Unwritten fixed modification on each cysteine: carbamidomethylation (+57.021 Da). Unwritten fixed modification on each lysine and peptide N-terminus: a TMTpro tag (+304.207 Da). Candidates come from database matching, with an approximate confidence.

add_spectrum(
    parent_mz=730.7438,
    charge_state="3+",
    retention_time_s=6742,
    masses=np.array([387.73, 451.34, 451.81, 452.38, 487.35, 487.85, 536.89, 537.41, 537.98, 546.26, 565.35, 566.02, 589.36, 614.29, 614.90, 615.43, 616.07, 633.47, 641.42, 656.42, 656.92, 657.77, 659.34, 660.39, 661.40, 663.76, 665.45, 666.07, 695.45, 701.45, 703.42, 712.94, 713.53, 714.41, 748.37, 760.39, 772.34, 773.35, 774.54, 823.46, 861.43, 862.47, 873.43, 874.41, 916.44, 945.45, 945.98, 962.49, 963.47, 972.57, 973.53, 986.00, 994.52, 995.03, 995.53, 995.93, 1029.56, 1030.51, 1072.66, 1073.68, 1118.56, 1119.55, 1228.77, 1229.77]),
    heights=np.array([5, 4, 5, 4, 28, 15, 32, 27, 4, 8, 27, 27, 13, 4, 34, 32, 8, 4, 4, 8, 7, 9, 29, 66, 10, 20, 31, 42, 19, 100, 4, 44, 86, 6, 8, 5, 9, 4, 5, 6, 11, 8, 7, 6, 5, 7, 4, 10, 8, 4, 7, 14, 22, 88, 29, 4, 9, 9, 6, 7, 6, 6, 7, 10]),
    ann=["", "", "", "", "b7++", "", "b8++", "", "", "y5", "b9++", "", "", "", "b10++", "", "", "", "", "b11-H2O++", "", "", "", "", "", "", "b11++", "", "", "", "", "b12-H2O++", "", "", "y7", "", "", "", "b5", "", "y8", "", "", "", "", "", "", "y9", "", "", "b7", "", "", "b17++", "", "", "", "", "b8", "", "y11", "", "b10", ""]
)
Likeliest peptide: VASVIQAVGVTLDSEDVLA (fairly high, 90%)
PTMs: only the fixed ones
Formula: C90[13C]7H165N21[15N]2O33
Calculated monoisotopic mass: 2189.2116 Da
Precursor mass error: -0.9 ppm
Matched intensity: 33%
Bonds covered: 9 of 18
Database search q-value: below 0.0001
Protein match: Alkyl hydroperoxide reductase AhpD (ahpD, A0A291QFF7)
Protein's organism: Streptomyces formicae
Measured neutral mass: 2189.210 Da
Stretches of unproven order: V1-I5, Q6-A7, D13-S14, E15-V17, L18-A19

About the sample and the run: Species sampled: Streptomyces formicae. Experimental condition: material: whole-cell biomass; medium: SFM agar; time: 5 days growth. Proteins were subjected to digestion with trypsin. Instrument and fragmentation method: Orbitrap Eclipse, CID. Fragment m/z values are accurate only to about 0.5.